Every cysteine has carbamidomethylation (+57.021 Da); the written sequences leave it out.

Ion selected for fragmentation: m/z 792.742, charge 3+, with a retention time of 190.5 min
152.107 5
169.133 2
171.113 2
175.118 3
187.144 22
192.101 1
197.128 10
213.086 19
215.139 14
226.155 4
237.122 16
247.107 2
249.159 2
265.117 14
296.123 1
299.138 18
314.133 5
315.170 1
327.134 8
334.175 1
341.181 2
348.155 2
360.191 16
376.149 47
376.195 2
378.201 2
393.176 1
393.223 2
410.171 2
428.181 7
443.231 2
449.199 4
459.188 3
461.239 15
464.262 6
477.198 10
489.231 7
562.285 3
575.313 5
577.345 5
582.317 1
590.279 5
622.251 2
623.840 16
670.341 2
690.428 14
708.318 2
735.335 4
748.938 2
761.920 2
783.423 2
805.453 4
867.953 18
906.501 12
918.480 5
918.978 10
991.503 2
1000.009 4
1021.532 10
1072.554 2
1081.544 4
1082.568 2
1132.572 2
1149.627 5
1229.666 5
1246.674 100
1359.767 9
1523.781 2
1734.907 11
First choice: LTYYTPDYIPKDTDLLAAFR - 99%
Modifications: none
Explained intensity: 87%
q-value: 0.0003
Observed mass: 2375.204 Da
Assignments:
y1 175.118
a2 187.144
b2-H2O 197.128
internal-PD 213.086
b2 215.139
internal-PK 226.155
internal-TY-CO 237.122
internal-TY-H2O 247.107
internal-TY 265.117
internal-TPD-H2O 296.123
internal-YY-CO 299.138
internal-TPD 314.133
internal-YY 327.134
internal-PKD 341.181
b3-H2O 360.191
internal-PDY 376.149
y3-NH3 376.195
b3 378.201
y3 393.223
internal-TYY-H2O 410.171
internal-TYY 428.181
y4 464.262
internal-YTPD 477.198
internal-PDYI 489.231
y10(2+) 575.313
y5 577.345
y11(2+) 623.840
internal-PKDTDL 670.341
y6 690.428
y13(2+) 761.920
y7 805.453
y15(2+) 867.953
y8 906.501
y16(2+) 918.480
y16(2+) isotope 918.978
y17-NH3(2+) 991.503
y17(2+) 1000.009
y9 1021.532
y18(2+) 1081.544
y10 1149.627
y11-NH3 1229.666
y11 1246.674
y12 1359.767
y15 1734.907

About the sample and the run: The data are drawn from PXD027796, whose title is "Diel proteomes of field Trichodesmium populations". Recorded for this sample: organism: Trichodesmium; material: colonies of mixed morphology; setting: open ocean surface, subtropical Atlantic; extract: SDS protein extract, tryptic digest. The enzyme used for digestion was trypsin. Instrument of acquisition: Q Exactive HF.